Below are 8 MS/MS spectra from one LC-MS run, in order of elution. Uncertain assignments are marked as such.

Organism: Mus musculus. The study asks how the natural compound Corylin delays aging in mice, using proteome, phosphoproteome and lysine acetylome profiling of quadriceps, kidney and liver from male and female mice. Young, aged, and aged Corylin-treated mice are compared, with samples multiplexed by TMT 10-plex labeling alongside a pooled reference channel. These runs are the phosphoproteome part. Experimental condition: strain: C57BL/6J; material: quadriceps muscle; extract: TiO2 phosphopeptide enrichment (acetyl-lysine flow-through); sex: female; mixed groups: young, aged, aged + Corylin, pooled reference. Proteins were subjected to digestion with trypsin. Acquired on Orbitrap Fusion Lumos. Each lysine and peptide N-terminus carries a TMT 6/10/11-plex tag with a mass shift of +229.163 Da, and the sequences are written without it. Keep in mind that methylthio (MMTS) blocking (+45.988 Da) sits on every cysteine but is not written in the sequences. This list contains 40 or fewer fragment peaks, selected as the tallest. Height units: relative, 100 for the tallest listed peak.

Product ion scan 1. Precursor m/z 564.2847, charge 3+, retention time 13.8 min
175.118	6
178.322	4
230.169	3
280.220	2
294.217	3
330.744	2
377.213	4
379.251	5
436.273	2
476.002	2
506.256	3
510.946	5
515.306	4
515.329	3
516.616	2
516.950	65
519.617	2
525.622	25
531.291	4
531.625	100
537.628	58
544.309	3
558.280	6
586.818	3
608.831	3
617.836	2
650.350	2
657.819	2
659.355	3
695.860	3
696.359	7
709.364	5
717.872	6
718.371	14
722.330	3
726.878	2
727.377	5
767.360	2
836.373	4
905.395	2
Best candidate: KTS[+79.9663]NSEETTR - 85%; KT[+79.9663]SNSEETTR - 15%
Localization is not certain.
Ions assigned (first sequence):
| m/z | ion |
|---|---|
| 175.118 | y1 |
| 230.169 | intact tag |
| 294.217 | b1++ |
| 377.213 | y3 |
| 379.251 | b3-H3PO4++ |
| 436.273 | b4-H3PO4++ |
| 506.256 | y4 |
| 531.625 | precursor-H3PO4+++ |
| 544.309 | b6-H3PO4++ |
| 558.280 | precursor-H2O+++ |
| 608.831 | b7-H3PO4++ |
| 657.819 | b7++ |
| 659.355 | b8-H3PO4++ |
| 722.330 | y6 |
| 836.373 | y7 |
| 905.395 | y8-H3PO4 |

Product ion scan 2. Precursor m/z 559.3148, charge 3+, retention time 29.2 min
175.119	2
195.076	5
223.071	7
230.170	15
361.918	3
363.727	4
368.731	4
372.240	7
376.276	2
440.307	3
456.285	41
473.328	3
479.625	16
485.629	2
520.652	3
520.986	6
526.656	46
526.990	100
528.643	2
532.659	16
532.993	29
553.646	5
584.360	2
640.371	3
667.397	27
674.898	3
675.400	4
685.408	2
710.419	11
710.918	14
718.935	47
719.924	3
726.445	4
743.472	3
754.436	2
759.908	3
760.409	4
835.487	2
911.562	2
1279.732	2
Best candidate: PLSGT[+79.9663]PAPNKR - 98%
Ions assigned:
| m/z | ion |
|---|---|
| 175.119 | y1 |
| 230.170 | intact tag |
| 363.727 | y4-NH3++ |
| 372.240 | y4++ |
| 440.307 | b2 |
| 456.285 | y6++ |
| 526.656 | precursor-H3PO4+++ |
| 584.360 | b4 |
| 667.397 | b5-H3PO4 |
| 726.445 | y4-NH3 |
| 743.472 | y4 |
| 835.487 | b7-H3PO4 |
| 911.562 | y6 |

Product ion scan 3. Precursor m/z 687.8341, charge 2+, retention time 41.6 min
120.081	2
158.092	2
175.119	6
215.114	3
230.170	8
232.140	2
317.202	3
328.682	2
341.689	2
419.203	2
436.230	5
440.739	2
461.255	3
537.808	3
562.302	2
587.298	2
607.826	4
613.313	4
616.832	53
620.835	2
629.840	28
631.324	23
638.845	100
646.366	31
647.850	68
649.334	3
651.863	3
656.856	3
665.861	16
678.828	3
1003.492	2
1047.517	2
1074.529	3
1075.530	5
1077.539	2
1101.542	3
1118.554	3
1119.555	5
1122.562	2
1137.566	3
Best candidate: SGSTS[+79.9663]PLGFGR - 99%
Ions assigned:
| m/z | ion |
|---|---|
| 120.081 | immonium F |
| 158.092 | y1-NH3 |
| 175.119 | y1 |
| 215.114 | y2-NH3 |
| 230.170 | intact tag |
| 232.140 | y2 |
| 317.202 | b1 |
| 419.203 | y4-NH3 |
| 436.230 | y4 |
| 461.255 | b3 |
| 562.302 | b4 |
| 631.324 | b5-H3PO4 |
| 638.845 | precursor-H3PO4++ |
| 646.366 | y6 |
| 678.828 | precursor-H2O++ |

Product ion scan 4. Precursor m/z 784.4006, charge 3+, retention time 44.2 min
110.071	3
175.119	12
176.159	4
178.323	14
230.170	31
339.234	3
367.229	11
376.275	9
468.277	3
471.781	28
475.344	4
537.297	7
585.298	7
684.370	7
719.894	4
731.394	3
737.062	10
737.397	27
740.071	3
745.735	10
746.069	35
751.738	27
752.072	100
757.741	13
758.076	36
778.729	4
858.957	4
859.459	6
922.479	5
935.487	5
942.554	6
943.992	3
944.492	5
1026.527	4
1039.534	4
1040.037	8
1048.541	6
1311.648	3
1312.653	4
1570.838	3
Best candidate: HTS[+79.9663]FPSLSQDKPSPER - 85%
Ions assigned:
| m/z | ion |
|---|---|
| 110.071 | immonium H |
| 175.119 | y1 |
| 230.170 | intact tag |
| 339.234 | a1 |
| 367.229 | b1 |
| 468.277 | b2 |
| 471.781 | y6++ |
| 537.297 | b3-H3PO4 |
| 585.298 | y5 |
| 684.370 | b4-H3PO4 |
| 751.738 | precursor-H3PO4+++ |
| 858.957 | y13++ |
| 859.459 | y13++ 13C |
| 942.554 | y6 |
| 943.992 | y15-H3PO4++ |
| 944.492 | y15-H3PO4++ 13C |
| 1311.648 | b10-H3PO4 |
| 1312.653 | b10-H3PO4 13C |

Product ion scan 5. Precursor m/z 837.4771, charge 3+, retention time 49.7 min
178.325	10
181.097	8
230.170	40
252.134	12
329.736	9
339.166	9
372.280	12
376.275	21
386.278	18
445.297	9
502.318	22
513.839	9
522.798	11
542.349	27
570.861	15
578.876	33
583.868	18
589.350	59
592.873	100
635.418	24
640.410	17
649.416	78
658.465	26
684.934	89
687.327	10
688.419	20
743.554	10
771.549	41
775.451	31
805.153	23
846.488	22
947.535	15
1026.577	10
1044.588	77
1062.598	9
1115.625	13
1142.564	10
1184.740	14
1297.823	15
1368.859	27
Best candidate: AKIPGTGTLAPTASVSGS[+79.9663]K - 98%
Ions assigned:
| m/z | ion |
|---|---|
| 230.170 | intact tag |
| 329.736 | b2++ |
| 376.275 | y1 |
| 386.278 | b3++ |
| 445.297 | y2-H3PO4 |
| 502.318 | y3-H3PO4 |
| 513.839 | b6++ |
| 522.798 | y9-H3PO4++ |
| 542.349 | b7++ |
| 583.868 | b8-H2O++ |
| 589.350 | y4-H3PO4 |
| 592.873 | b8++ |
| 640.410 | b9-H2O++ |
| 649.416 | b9++ |
| 658.465 | b2 |
| 684.934 | b10++ |
| 687.327 | y4 |
| 688.419 | y5-H3PO4 |
| 743.554 | a3 |
| 771.549 | b3 |
| 775.451 | y6-H3PO4 |
| 846.488 | y7-H3PO4 |
| 947.535 | y8-H3PO4 |
| 1044.588 | y9-H3PO4 |
| 1115.625 | y10-H3PO4 |
| 1142.564 | y9 |
| 1184.740 | b8 |
| 1297.823 | b9 |
| 1368.859 | b10 |

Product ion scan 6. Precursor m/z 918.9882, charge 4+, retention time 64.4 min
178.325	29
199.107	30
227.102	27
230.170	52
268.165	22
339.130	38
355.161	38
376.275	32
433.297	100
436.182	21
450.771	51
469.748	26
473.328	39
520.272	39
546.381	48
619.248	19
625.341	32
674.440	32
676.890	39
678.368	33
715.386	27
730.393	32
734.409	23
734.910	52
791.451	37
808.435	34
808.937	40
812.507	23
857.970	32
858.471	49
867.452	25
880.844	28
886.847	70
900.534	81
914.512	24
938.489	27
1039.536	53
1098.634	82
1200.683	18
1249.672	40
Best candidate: GDLSQHATPLPTPAVLPGDS[+79.9663]PITPTPEQIGK - 65%; GDLSQHATPLPTPAVLPGDSPIT[+79.9663]PTPEQIGK - 25%
Localization is not certain.
Ions assigned (first sequence):
| m/z | ion |
|---|---|
| 199.107 | int. TP |
| 227.102 | int. PE |
| 230.170 | intact tag |
| 268.165 | int. PAV |
| 355.161 | int. PEQ |
| 376.275 | y1 |
| 433.297 | y2 |
| 450.771 | y6++ |
| 469.748 | b7++ |
| 520.272 | b8++ |
| 546.381 | y3 |
| 625.341 | b10++ |
| 674.440 | y4 |
| 715.386 | b12-H2O++ |
| 730.393 | b5 |
| 808.435 | b14++ |
| 808.937 | b14++ 13C |
| 857.970 | b15++ |
| 858.471 | b15++ 13C |
| 867.452 | b6 |
| 900.534 | y6 |
| 914.512 | b16++ |
| 938.489 | b7 |
| 1039.536 | b8 |
| 1098.634 | y8 |
| 1249.672 | b10 |

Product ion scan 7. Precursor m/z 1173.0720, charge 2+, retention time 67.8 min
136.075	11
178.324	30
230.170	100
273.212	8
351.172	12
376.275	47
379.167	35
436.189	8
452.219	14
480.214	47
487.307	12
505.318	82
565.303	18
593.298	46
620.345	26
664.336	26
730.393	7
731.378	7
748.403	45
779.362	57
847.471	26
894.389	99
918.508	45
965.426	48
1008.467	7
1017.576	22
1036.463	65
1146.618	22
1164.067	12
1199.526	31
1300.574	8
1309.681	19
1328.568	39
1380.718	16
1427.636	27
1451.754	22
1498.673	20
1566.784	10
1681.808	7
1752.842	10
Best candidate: CTLADDAAYEVAVQDEK - 99%
Ions assigned:
| m/z | ion |
|---|---|
| 136.075 | immonium Y |
| 230.170 | intact tag |
| 351.172 | a1 |
| 376.275 | y1 |
| 379.167 | b1 |
| 452.219 | a2 |
| 480.214 | b2 |
| 487.307 | y2-H2O |
| 505.318 | y2 |
| 565.303 | a3 |
| 593.298 | b3 |
| 620.345 | y3 |
| 664.336 | b4 |
| 730.393 | y4-H2O |
| 731.378 | y4-NH3 |
| 748.403 | y4 |
| 779.362 | b5 |
| 847.471 | y5 |
| 894.389 | b6 |
| 918.508 | y6 |
| 965.426 | b7 |
| 1008.467 | a8 |
| 1017.576 | y7 |
| 1036.463 | b8 |
| 1146.618 | y8 |
| 1164.067 | precursor-H2O++ |
| 1199.526 | b9 |
| 1300.574 | a10 |
| 1309.681 | y9 |
| 1328.568 | b10 |
| 1380.718 | y10 |
| 1427.636 | b11 |
| 1451.754 | y11 |
| 1498.673 | b12 |
| 1566.784 | y12 |
| 1681.808 | y13 |
| 1752.842 | y14 |

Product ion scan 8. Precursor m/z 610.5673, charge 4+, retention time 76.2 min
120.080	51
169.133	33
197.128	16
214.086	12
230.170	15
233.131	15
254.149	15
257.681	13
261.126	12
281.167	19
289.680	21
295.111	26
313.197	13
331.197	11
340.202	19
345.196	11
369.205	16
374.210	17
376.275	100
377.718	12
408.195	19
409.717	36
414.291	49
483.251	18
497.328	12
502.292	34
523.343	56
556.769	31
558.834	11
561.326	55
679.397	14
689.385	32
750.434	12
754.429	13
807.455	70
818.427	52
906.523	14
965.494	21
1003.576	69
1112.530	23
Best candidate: LAM[+15.9949]QEFM[+15.9949]ILPVGASS[+79.9663]FK - 55%; LAM[+15.9949]QEFM[+15.9949]ILPVGAS[+79.9663]SFK - 45%
Localization is not certain.
Ions assigned (first sequence):
| m/z | ion |
|---|---|
| 120.080 | immonium F |
| 169.133 | int. PV-CO |
| 197.128 | int. PV |
| 230.170 | intact tag |
| 233.131 | int. M[+15.9949]I-CO |
| 254.149 | int. PVG |
| 261.126 | int. M[+15.9949]I |
| 295.111 | int. FM[+15.9949] |
| 340.202 | y4-H3PO4++ |
| 374.210 | int. M[+15.9949]IL |
| 376.275 | y1 |
| 408.195 | int. FM[+15.9949]I |
| 414.291 | b2 |
| 497.328 | b3-CH4SO |
| 502.292 | y8-H3PO4++ |
| 523.343 | y2 |
| 558.834 | y9-H3PO4++ |
| 561.326 | b3 |
| 679.397 | y4-H3PO4 |
| 689.385 | b4 |
| 750.434 | y5-H3PO4 |
| 754.429 | b5-CH4SO |
| 807.455 | y6-H3PO4 |
| 818.427 | b5 |
| 906.523 | y7-H3PO4 |
| 965.494 | b6 |
| 1003.576 | y8-H3PO4 |
| 1112.530 | b7 |